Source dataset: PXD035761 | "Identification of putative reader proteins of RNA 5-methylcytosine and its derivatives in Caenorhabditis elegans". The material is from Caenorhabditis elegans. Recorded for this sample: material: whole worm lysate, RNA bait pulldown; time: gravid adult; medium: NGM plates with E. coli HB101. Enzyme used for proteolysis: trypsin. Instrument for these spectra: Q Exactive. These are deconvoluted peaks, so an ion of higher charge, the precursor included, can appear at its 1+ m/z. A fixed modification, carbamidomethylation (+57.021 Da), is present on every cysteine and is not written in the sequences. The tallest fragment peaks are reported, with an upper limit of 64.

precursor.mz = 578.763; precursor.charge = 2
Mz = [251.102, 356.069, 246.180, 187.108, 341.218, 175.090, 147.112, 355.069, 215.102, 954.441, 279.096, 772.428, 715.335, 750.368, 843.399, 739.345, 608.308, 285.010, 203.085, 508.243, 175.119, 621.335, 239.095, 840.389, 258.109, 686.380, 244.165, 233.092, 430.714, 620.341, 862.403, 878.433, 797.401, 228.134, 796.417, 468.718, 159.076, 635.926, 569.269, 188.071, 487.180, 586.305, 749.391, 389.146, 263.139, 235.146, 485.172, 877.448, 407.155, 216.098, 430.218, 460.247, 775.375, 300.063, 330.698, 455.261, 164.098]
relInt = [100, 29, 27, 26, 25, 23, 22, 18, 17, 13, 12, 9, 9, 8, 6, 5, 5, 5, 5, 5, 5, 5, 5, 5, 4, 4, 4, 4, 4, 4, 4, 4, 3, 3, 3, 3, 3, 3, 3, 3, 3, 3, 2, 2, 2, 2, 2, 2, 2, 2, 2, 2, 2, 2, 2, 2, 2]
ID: DYQELM[Oxidation]N[Deamidated]VK
Est. probability: 99%
Bonds covered: 5 of 8; Protein match: Keratin, type II cytoskeletal 2 epidermal (KRT2, P35908); Organism: Homo sapiens; Neutral mass: 1155.511 Da
Peak annotations: 147.112 y1, 246.180 y2, 508.243 y4, 750.368 y6, 878.433 y7, 279.096 b2, 407.155 b3, 430.714 y7-H2O^2+, 389.146 b3-H2O, 251.102 a2